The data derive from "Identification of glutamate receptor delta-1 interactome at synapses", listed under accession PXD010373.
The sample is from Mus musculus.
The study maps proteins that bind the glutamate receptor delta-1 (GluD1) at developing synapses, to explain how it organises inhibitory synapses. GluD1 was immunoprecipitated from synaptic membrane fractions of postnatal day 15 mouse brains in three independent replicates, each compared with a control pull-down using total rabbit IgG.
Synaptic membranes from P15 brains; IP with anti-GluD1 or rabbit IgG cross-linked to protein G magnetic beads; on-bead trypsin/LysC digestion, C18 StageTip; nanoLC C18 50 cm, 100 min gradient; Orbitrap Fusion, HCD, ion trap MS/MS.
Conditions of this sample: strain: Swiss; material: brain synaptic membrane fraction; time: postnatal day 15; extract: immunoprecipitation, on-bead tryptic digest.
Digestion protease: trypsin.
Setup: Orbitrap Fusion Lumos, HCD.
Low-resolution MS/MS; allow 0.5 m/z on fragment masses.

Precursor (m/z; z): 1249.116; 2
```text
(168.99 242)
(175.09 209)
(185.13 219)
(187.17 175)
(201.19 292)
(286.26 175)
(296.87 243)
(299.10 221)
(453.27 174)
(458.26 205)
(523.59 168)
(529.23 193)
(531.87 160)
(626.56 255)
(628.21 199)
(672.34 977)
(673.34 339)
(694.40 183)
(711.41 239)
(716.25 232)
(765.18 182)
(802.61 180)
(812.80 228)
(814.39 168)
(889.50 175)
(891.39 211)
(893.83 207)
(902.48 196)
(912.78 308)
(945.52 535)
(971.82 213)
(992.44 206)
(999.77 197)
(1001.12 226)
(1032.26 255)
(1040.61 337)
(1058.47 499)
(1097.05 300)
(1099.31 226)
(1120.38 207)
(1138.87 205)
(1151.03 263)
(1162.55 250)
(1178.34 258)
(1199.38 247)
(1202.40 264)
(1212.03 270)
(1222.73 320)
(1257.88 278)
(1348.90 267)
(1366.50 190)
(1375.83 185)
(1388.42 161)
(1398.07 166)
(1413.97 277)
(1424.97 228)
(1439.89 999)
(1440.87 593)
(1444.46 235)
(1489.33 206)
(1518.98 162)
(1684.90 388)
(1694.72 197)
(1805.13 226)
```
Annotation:
mz,ion
175.09,y1
286.26,b3
529.23,b5
628.21,b6
672.34,y6
673.34,y6 iso1
814.39,b7
945.52,b8
1040.61,b9-H2O
1058.47,b9
1439.89,y12
1440.87,y12 iso1
What it could be:
1. LGDQDVWMLPQVEWQPGETLR 90%
Modified residues: none
Elemental formula: C112H169N29O34S
Monoisotopic mass: 2496.2107 Da
Share of listed intensity explained: 31%
Backbone bonds with an ion: 8 of 20
From protein: Large ribosomal subunit protein mL46 (Mrpl46, Q9EQI8)
Residues: 163-183
Species: Mus musculus